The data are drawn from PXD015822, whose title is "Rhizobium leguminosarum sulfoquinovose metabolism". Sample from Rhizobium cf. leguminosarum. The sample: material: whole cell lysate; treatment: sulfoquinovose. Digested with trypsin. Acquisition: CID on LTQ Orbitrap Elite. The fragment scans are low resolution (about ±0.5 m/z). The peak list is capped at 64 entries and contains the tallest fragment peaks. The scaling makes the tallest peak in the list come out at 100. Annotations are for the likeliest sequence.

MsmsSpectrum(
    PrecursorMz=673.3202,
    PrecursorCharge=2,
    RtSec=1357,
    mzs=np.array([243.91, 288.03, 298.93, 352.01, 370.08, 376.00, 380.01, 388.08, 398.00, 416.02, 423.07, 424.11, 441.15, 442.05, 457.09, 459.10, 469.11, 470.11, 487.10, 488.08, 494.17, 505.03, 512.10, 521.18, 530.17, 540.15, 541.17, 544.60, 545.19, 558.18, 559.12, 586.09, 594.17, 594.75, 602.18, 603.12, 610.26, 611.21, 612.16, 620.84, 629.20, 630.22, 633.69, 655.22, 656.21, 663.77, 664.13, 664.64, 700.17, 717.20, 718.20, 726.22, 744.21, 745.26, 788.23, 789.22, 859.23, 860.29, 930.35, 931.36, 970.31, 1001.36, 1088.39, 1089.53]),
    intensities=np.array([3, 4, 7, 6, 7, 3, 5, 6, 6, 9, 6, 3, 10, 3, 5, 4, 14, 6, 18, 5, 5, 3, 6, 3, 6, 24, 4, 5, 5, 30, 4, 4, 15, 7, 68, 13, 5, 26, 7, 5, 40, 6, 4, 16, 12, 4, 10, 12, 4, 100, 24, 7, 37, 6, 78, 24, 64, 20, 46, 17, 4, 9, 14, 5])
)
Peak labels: {"376.00": "y3", "505.03": "y4", "602.18": "y5", "717.20": "y6", "788.23": "y7", "859.23": "y8", "930.35": "y9", "1001.36": "y10", "1088.39": "y11", "544.60": "y11^2", "594.17": "y12^2", "416.02": "b5", "487.10": "b6", "558.18": "b7", "629.20": "b8", "744.21": "b9", "970.31": "b11", "700.17": "y6-NH3", "398.00": "b5-H2O", "469.11": "b6-H2O", "540.15": "b7-H2O", "611.21": "b8-H2O", "726.22": "b9-H2O", "388.08": "a5", "459.10": "a6", "530.17": "a7", "664.13": "p-H2O^2", "541.17": "b7-H2O isotope", "559.12": "b7 isotope", "603.12": "y5 isotope", "612.16": "b8-H2O isotope", "630.22": "b8 isotope", "718.20": "y6 isotope", "745.26": "b9 isotope", "789.22": "y7 isotope", "860.29": "y8 isotope", "931.36": "y9 isotope", "1089.53": "y11 isotope"}
Top hit: SAVSAAAADPESNR
Conf.: 0.99
Mods: none
Chemical formula: C53H88N18O23
Mass error: -0.8 ppm
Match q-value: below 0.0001
Protein: MOSC domain-containing protein (HLI17_06260, A0A7Y2W472)
Measured neutral mass: 1344.626 Da